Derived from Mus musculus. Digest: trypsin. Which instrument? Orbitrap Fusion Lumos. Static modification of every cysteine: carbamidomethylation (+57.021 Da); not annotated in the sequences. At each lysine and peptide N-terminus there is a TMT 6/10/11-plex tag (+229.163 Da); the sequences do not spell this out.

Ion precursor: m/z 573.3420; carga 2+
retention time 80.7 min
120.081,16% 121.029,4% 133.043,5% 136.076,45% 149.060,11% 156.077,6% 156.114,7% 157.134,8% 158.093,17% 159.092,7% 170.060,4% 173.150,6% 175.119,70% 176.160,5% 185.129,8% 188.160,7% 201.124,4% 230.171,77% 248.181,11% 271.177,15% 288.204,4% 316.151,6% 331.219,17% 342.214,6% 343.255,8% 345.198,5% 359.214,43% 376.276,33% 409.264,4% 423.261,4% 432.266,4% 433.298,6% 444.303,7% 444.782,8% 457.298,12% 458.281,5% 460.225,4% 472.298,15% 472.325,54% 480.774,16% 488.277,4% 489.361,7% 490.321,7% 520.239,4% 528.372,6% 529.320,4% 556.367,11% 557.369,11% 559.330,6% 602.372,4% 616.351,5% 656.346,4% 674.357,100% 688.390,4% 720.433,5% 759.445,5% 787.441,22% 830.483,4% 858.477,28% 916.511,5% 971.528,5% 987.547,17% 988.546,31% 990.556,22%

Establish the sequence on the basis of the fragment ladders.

The precursor sits at m/z 573.3420 with charge 2+, so the neutral mass is 1144.669 Da.

y series, reading in from the C-terminus, initial value water plus a proton (19.018):
y1 175.119: +156.101 = R
y2 288.204: +113.085 = L/I
y4 472.325: +184.121 = possibly A + L/I
Remaining mass between the last y ion and MH+: 673.35 = a gap, not read here

From the N-terminus, the b series, with one proton (1.007) as its origin:
b1 359.214: +358.207 = E with the terminal +229.16
b2 472.298: +113.084 = L/I
b3 559.330: +87.032 = S
b4 674.357: +115.027 = D
b5 787.441: +113.084 = L/I
b6 858.477: +71.036 = A
From the final b ion to the full peptide (MH+, water subtracted): 269.19 = possibly L/I + R

The peptide matched here is ELSDIALR; its mass is calculated as 1144.665 Da. Caveat: nothing in these steps tells L from I.

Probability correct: 99%
Identified fragments:
m/z 157.134: int(IA-CO)
m/z 158.093: y(1)-NH3
m/z 175.119: y(1)
m/z 185.129: int(IA)
m/z 201.124: int(LS)
m/z 230.171: whole tag
m/z 271.177: y(2)-NH3
m/z 288.204: y(2)
m/z 316.151: int(LSD)
m/z 331.219: a(1)
m/z 342.214: y(3)-NH3
m/z 359.214: b(1)
m/z 444.303: a(2)
m/z 472.298: b(2)
m/z 472.325: y(4)
m/z 559.330: b(3)
m/z 656.346: b(4)-H2O
m/z 674.357: b(4)
m/z 759.445: a(5)
m/z 787.441: b(5)
m/z 830.483: a(6)
m/z 858.477: b(6)